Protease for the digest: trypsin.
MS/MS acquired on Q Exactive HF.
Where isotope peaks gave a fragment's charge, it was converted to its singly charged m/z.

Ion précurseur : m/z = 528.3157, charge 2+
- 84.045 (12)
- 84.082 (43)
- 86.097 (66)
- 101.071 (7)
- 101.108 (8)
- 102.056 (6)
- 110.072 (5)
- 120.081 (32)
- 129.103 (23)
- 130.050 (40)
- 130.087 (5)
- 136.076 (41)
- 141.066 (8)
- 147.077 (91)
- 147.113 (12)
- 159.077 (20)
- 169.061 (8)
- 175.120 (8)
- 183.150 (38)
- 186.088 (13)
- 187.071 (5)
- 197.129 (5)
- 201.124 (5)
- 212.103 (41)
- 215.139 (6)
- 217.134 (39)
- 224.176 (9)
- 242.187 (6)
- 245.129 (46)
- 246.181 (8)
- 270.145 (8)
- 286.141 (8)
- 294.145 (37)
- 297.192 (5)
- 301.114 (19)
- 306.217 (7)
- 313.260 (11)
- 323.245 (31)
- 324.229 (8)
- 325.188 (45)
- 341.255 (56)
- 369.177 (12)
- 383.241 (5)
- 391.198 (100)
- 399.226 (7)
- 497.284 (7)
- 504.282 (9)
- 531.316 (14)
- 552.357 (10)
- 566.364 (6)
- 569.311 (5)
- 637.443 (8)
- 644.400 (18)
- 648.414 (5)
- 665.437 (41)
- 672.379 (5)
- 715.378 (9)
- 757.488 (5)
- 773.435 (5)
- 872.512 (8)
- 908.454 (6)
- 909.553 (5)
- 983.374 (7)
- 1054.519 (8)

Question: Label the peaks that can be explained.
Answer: y1+ +Q = 147.08, y2+ +F = 294.15, y3+ +P = 391.20, y4+ +I = 504.28, y6+ +PN = 715.38, b2+ +KL = 242.19, b3+ +V = 341.26, b6+ +PNI = 665.44, b8+ +PF = 909.55, y1-NH3+ = 130.05, b2-H2O+ = 224.18, b3-H2O+ = 323.25, b3-NH3+ = 324.23, b6-NH3+ = 648.41, a1+ = 101.11, a3+ = 313.26, a6+ = 637.44, int VP = 197.13, int PN = 212.10, int PF-CO = 217.13, int PF = 245.13, int PNI = 325.19, int PNIPF = 569.31, Imm-Q-NH3 = 84.05, Imm-K-NH3 = 84.08, Imm-L/I = 86.10, Imm-Q = 101.07, Imm-F = 120.08

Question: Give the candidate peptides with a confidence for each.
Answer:
1) KLVPNIPFQ, almost certain

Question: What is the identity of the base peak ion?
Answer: m/z 391.198 = y3+; the last 3 residues (PFQ), charge 1+.

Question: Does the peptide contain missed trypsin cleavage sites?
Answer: The missed-cleavage count is 1, with no cut after K1.

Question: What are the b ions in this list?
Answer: b2, b3, b6 and b8.

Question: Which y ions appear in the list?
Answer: y1, y2, y3, y4 and y6.